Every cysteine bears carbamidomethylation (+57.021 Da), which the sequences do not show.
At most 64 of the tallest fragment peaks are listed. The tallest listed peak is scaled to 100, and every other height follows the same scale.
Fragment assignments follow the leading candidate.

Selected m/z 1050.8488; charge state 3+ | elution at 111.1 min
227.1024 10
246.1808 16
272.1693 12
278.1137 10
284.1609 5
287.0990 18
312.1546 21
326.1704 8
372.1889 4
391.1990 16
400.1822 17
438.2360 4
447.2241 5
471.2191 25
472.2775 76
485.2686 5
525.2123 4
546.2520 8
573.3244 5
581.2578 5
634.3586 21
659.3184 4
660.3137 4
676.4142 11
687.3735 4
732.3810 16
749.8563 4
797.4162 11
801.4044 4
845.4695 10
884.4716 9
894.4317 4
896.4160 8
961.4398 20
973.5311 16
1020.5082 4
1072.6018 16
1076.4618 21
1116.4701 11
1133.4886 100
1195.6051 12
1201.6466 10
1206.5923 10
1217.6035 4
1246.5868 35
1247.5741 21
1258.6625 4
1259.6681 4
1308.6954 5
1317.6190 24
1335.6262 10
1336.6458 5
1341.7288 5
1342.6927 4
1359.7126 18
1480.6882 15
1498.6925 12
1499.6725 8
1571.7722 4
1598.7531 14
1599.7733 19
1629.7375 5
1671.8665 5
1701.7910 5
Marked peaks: 246.1808 -> y2, 472.2775 -> y4, 573.3244 -> y5, 687.3735 -> y6, 801.4044 -> y7, 961.4398 -> y8, 1076.4618 -> y9, 1133.4886 -> y10, 1246.5868 -> y11, 1317.6190 -> y12, 659.3184 -> y12(2+), 1480.6882 -> y13, 896.4160 -> y16(2+), 732.3810 -> b6, 845.4695 -> b7, 973.5311 -> b8, 1072.6018 -> b9, 1201.6466 -> b10, 1258.6625 -> b11, 1359.7126 -> b12, 1571.7722 -> b14, 1116.4701 -> y10-17, 284.1609 -> b5-18(2+), 1341.7288 -> b12-18, 1342.6927 -> b12-17, 227.1024 -> int(PE), 312.1546 -> int(PDV), 326.1704 -> int(PEV), 546.2520 -> int(PDVYA), 1259.6681 -> b11+i
Best candidate: LKVDEFLQVEGTPDVYAIGDCNNTPEVK
Estimated confidence: very strong
Alternative assignments: none in contention
Mods: only the fixed ones | Monoisotopic mass: 3149.5227 Da | Precursor error: +0.6 ppm | Intensity explained: 61% | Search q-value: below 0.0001 | Protein: Ferroptosis suppressor protein 1 (NEMVEDRAFT_v1g164994, A7S0N6) | Location: 216-243 | Precursor neutral mass: 3149.525 Da | Residues the ladder does not order: L1-F6, P13-D14, P25-E26, V27-K28

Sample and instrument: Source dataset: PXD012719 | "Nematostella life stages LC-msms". The sample was sourced from Nematostella vectensis. Enzyme: trypsin. Data were collected with HCD fragmentation on Q Exactive.